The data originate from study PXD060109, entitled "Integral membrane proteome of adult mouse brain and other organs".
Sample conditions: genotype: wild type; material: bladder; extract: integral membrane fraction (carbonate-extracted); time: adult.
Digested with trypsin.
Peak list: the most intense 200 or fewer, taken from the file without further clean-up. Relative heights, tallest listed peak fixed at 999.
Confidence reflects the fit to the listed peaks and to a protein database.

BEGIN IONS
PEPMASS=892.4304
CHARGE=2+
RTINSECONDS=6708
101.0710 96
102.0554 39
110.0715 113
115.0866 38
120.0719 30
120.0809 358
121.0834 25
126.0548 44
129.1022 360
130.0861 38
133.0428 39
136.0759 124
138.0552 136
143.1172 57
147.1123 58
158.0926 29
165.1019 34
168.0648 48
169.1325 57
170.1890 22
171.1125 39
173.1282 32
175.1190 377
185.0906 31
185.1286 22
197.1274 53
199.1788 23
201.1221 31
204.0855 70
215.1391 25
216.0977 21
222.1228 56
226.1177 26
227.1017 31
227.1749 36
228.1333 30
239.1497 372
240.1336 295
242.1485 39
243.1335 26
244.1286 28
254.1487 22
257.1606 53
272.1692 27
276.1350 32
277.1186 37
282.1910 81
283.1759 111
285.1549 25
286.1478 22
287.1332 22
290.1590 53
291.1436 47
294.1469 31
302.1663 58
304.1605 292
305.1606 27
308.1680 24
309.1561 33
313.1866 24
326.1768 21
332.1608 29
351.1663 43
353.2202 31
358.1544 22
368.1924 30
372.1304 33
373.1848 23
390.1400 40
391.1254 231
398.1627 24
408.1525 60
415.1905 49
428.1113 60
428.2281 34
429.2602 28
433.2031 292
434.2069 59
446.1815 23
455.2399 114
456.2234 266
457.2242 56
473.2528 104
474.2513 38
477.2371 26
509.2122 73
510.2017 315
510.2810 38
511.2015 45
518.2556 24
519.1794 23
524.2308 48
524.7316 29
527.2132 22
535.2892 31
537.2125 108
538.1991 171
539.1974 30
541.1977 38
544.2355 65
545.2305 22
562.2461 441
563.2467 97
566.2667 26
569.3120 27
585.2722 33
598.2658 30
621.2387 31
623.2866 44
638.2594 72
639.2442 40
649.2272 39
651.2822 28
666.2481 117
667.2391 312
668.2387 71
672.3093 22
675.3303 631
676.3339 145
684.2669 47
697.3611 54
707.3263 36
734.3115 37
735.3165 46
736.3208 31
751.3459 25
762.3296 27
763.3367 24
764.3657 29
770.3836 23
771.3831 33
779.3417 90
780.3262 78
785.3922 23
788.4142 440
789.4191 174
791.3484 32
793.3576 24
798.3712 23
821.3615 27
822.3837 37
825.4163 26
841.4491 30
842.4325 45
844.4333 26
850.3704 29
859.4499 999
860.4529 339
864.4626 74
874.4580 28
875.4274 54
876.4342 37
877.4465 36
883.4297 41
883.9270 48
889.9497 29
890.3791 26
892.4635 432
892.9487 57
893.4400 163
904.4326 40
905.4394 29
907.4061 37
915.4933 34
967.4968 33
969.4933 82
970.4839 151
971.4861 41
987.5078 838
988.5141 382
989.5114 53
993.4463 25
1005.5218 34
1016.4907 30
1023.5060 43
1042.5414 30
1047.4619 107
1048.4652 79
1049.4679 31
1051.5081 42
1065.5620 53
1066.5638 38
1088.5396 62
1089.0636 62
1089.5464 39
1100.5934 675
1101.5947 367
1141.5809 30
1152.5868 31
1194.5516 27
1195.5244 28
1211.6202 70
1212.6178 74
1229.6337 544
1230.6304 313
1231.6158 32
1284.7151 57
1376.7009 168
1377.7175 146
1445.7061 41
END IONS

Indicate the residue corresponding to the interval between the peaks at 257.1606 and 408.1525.
The gap comes to 150.9919. The residue that fits is cysteine (C) with trioxidation, residue mass 150.9939.

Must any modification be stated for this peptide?
Yes. Mods: trioxidation on C3.

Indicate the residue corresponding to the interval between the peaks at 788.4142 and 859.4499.
The step is 71.0357; alanine (A) has residue mass 71.0371 and matches it.

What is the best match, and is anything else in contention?
QKC[Trioxidation]FELQALLEEER
How sure: high, 90%

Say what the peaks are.
m/z 175.1190: y1
m/z 304.1605: y2
m/z 433.2031: y3
m/z 562.2461: y4
m/z 675.3303: y5
m/z 788.4142: y6
m/z 859.4499: y7
m/z 987.5078: y8
m/z 1100.5934: y9
m/z 1229.6337: y10
m/z 1376.7009: y11
m/z 257.1606: b2
m/z 408.1525: b3
m/z 684.2669: b5
m/z 158.0926: y1-NH3
m/z 286.1478: y2-H2O
m/z 287.1332: y2-NH3
m/z 415.1905: y3-H2O
m/z 544.2355: y4-H2O
m/z 771.3831: y6-NH3
m/z 969.4933: y8-H2O
m/z 970.4839: y8-NH3
m/z 1211.6202: y10-H2O
m/z 1212.6178: y10-NH3
m/z 239.1497: b2-H2O
m/z 240.1336: b2-NH3
m/z 390.1400: b3-H2O
m/z 391.1254: b3-NH3
m/z 537.2125: b4-H2O
m/z 538.1991: b4-NH3
m/z 666.2481: b5-H2O
m/z 667.2391: b5-NH3
m/z 779.3417: b6-H2O
m/z 780.3262: b6-NH3
m/z 101.0710: a1
m/z 883.4297: prec-H2O++
m/z 185.1286: int. AL
m/z 199.1788: int. LL-CO
m/z 215.1391: int. EL-CO
m/z 227.1749: int. LL
m/z 242.1485: int. LQ
m/z 243.1335: int. EL
m/z 277.1186: int. FE
m/z 313.1866: int. LQA
m/z 428.1113: int. C[Trioxidation]FE
m/z 541.1977: int. C[Trioxidation]FEL
m/z 102.0554: imm E
m/z 120.0809: imm F
m/z 121.0834: imm F isotope
m/z 305.1606: y2 isotope
m/z 434.2069: y3 isotope
m/z 539.1974: b4-NH3 isotope
m/z 563.2467: y4 isotope
m/z 668.2387: b5-NH3 isotope
m/z 676.3339: y5 isotope
m/z 789.4191: y6 isotope
m/z 860.4529: y7 isotope
m/z 883.9270: prec-H2O++ isotope
m/z 971.4861: y8-NH3 isotope
m/z 988.5141: y8 isotope
m/z 989.5114: y8 2nd isotope
m/z 1101.5947: y9 isotope
m/z 1230.6304: y10 isotope

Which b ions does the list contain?
b2, b3 and b5.

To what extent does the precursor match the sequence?
From the calculated m/z, 892.4302, an error of +0.2 ppm follows.

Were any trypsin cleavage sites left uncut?
Yes: after K2 (1 in all).

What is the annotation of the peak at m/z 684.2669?
That peak, m/z 684.2669, is b5: the first 5 residues (QKCFE), charge 1+.